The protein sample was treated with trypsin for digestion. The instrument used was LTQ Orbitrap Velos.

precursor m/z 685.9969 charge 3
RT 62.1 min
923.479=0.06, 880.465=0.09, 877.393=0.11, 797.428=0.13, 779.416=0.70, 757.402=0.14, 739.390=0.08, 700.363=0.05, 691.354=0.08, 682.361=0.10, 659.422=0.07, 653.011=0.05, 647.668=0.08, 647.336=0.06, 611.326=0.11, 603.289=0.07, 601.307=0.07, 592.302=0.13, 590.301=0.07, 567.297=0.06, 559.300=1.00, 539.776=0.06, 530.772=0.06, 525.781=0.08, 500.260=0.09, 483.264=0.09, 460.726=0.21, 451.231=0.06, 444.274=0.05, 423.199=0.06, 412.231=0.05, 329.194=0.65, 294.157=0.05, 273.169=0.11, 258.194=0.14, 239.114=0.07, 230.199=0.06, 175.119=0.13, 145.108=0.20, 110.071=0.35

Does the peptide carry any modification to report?
Yes, it has an iTRAQ 4-plex tag on the N-terminus and phosphorylation on T15.

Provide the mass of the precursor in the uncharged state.
2054.969 Da, obtained as 3 × (m/z − 1.00728).

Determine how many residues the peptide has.
It contains 18 residues.

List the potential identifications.
[+144.1021]-IWDPTPSHTPAGAAT[+79.9663]PGR (very strong, 99%)

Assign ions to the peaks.
559.300 -> b3; 779.416 -> y9-H3PO4; 329.194 -> y3; 110.071 -> immonium H; 145.108 -> cleaved tag; 258.194 -> b1; 757.402 -> b5; 175.119 -> y1; 877.393 -> y9; 611.326 -> y7-H3PO4; 682.361 -> y8-H3PO4; 483.264 -> y5-H3PO4; 880.465 -> y10-H3PO4; 739.390 -> b5-H2O; 601.307 -> y13-H3PO4++; 239.114 -> HT internal; 590.301 -> b9++; 530.772 -> b8-H2O++; 539.776 -> b8++; 923.479 -> b7-H2O; 230.199 -> a1; 423.199 -> TPSH internal; 700.363 -> y15-H3PO4++; 444.274 -> b2; 412.231 -> y4-H3PO4

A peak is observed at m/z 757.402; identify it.
The peak at m/z 757.402 is b5: the first 5 residues (IWDPT), charge 1+.

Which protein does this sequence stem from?
Splicing factor 3B subunit 1 (SF3B1, O75533), residues 253 to 270.